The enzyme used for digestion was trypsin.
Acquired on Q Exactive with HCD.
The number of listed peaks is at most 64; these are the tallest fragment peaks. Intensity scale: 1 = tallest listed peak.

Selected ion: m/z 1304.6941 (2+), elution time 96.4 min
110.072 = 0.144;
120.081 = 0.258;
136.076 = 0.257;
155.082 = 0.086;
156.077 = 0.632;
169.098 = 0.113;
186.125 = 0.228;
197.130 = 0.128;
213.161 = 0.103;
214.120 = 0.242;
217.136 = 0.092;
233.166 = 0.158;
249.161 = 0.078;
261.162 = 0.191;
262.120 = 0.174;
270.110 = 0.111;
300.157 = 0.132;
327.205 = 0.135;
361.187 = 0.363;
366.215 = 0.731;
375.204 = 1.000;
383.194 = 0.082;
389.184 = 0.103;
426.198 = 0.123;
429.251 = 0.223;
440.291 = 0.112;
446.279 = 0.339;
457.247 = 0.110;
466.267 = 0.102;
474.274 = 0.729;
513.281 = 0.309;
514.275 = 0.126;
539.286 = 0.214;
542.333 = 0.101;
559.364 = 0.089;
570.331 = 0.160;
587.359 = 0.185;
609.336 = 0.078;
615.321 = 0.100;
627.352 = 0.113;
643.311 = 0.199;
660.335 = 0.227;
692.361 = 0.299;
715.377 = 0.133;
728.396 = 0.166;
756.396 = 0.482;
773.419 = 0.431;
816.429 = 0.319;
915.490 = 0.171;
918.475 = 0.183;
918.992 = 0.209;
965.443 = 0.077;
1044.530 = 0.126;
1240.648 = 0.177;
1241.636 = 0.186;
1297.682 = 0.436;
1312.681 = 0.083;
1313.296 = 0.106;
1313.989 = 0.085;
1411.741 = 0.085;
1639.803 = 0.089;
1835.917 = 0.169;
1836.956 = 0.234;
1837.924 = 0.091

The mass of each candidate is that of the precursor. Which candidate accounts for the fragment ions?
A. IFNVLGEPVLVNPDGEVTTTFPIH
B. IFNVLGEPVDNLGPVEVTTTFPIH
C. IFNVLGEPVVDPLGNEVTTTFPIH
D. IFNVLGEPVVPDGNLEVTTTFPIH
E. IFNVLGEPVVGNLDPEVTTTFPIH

Choice B (IFNVLGEPVDNLGPVEVTTTFPIH).

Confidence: firm
Assignments:
110.072 → imm(H)
120.081 → imm(F)
155.082 → internal GP
156.077 → y1
186.125 → internal NV-CO
197.130 → internal PV
213.161 → internal VL
214.120 → internal NV
233.166 → a2
261.162 → b2
262.120 → internal FN
300.157 → internal LGE
327.205 → internal NVL
361.187 → internal FNV
366.215 → y3
375.204 → b3
383.194 → internal GEPV
426.198 → internal PVDN
446.279 → a4
457.247 → b4-NH3
474.274 → b4
513.281 → y4
539.286 → internal PVDNL
559.364 → a5
570.331 → b5-NH3
587.359 → b5
627.352 → b6-NH3
715.377 → y6
756.396 → b7-NH3
773.419 → b7
816.429 → y7
915.490 → y8
918.475 → y17^2
1044.530 → y9
1240.648 → y11
1297.682 → y12
1639.803 → y15